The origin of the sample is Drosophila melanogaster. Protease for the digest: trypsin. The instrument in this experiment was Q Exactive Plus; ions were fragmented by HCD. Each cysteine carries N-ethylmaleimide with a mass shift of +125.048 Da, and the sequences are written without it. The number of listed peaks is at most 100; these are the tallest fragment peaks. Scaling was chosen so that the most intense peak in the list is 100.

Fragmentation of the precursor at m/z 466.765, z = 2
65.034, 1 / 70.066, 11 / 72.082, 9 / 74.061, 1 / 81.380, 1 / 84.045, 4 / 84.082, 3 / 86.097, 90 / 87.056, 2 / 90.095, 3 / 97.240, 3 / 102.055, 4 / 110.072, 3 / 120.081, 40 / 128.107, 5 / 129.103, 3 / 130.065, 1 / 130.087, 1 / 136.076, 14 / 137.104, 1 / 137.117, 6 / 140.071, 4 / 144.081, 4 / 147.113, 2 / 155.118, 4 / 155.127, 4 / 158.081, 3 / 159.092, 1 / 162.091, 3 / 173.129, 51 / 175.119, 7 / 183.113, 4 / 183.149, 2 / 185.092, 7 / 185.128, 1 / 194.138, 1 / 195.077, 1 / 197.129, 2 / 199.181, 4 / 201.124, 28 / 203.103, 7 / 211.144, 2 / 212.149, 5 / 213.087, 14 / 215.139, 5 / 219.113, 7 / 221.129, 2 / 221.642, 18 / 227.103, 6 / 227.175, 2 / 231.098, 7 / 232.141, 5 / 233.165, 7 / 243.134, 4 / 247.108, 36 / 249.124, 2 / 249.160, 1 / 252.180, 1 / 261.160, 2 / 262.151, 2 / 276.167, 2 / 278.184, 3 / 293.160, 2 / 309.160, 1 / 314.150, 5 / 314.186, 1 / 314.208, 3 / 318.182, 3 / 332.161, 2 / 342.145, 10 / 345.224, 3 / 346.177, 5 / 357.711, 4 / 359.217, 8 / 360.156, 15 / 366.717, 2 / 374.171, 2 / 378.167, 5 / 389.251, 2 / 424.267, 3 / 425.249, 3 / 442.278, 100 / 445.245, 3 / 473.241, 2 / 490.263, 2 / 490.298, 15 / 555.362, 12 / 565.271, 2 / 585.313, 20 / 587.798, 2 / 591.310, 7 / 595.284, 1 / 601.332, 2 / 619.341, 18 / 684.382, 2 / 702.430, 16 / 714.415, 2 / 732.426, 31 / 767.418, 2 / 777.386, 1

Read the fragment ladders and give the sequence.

With a charge of 2+, the precursor at m/z 466.765 amounts to 931.515 Da as a neutral molecule.

Starting from water plus a proton (19.018), the y series reads from the C-terminus:
y1 175.119: +156.101 = R
y2 232.141: +57.022 = G
y3 345.224: +113.083 = L/I
y4 442.278: +97.054 = P
y5 555.362: +113.084 = L/I
y6 702.430: +147.068 = F
What remains between the final y ion and the whole peptide (MH+)? 230.09 = possibly E + T, or M + V

Take a proton (1.007) as the start and read the b series from the N-terminus:
b2 231.098: +230.091 = possibly E + T, or M + V
b3 378.167: +147.069 = F

Sequence with mass gaps: [230.091 Da]FLPLGR. I and L are not distinguished.

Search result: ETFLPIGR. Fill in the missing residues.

ET accounts for the 230.091 gap (calc. 230.090).
The peptide's calculated mass is 931.513 Da.

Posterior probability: 99%
Peak identities:
y4 442.278
imm L/I 86.097
imm F 120.081
y4^2 221.642
y6 702.430
b3-H2O 360.156
b2-H2O 213.087
y5 555.362
imm P 70.066
a2 203.103
b2 231.098
internal-FL-CO 233.165
y1 175.119
y2 232.141
b3 378.167
a1 102.055
imm E-H2O 84.045
y3 345.224
y5^2 278.184
y4-H2O 424.267
y4-NH3 425.249
internal-LP-CO 183.149
internal-TF 249.124
internal-FL 261.160
internal-LP 211.144
internal-TF-CO 221.129
b4-H2O 473.241
imm T 74.061